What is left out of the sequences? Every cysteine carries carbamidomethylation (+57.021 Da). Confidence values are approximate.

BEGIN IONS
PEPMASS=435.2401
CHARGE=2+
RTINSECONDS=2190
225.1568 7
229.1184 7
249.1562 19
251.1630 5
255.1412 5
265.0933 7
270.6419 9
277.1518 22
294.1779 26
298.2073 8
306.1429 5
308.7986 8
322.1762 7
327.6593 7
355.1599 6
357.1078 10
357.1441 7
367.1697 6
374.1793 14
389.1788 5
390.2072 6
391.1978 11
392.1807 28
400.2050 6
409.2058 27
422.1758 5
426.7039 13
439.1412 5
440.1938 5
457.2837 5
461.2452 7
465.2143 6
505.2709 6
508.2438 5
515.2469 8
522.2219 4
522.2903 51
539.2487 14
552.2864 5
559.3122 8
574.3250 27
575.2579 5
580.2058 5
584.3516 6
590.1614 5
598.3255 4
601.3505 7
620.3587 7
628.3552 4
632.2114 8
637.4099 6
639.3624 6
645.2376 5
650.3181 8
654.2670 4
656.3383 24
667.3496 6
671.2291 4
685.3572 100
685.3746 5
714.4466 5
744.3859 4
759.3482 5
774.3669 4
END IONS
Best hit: ALYIDFK - high
Mods: none
Formula: C43H64N8O11
Monoisotopic mass: 868.4695 Da
Share of listed intensity explained: 44%
Cleavages seen: 4 of 6
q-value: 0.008
Protein match: DUF1697 domain-containing protein (CCNA_02193, A0A0H3C982)
Protein positions: 133-139
Marked peaks: [(294.1779, "y2"), (409.2058, "y3"), (522.2903, "y4"), (685.3572, "y5"), (277.1518, "y2-17"), (391.1978, "y3-18"), (392.1807, "y3-17"), (505.2709, "y4-17"), (667.3496, "y5-18"), (229.1184, "internal ID"), (539.2487, "internal YIDF")]

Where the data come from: The sample is from Caulobacter vibrioides NA1000. Sample conditions: strain: NA1000; medium: PYE. Enzyme used for proteolysis: trypsin. Spectrometer: timsTOF Pro.